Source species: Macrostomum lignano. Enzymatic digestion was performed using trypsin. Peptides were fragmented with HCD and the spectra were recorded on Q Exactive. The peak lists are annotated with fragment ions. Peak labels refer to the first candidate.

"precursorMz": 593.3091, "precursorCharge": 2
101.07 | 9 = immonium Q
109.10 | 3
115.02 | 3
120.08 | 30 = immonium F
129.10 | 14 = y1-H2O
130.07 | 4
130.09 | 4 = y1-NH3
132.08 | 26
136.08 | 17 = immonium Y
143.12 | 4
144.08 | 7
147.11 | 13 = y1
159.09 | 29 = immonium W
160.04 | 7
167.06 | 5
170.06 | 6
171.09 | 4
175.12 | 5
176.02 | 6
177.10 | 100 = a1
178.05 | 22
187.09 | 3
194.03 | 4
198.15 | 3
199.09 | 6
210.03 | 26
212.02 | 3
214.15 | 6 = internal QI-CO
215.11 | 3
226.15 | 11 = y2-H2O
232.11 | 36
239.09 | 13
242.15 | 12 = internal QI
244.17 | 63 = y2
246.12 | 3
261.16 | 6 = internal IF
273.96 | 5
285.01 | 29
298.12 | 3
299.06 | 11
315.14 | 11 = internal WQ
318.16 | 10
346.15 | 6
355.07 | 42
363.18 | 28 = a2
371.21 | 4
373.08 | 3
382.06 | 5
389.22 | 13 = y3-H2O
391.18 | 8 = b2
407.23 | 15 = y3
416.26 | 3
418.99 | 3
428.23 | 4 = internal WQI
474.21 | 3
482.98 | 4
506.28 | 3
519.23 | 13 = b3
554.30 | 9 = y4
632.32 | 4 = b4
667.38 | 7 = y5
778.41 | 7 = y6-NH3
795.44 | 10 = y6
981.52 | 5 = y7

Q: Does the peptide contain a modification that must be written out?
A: Yes, this peptide has carbamidomethylation on the N-terminus.

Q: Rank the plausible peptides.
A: {"[Carbamidomethyl]-FWQIFYPK": 0.90}

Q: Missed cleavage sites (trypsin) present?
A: It has none.

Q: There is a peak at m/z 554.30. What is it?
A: The ion observed at m/z 554.30 is y4. It represents the last 4 residues (FYPK), charge 1+.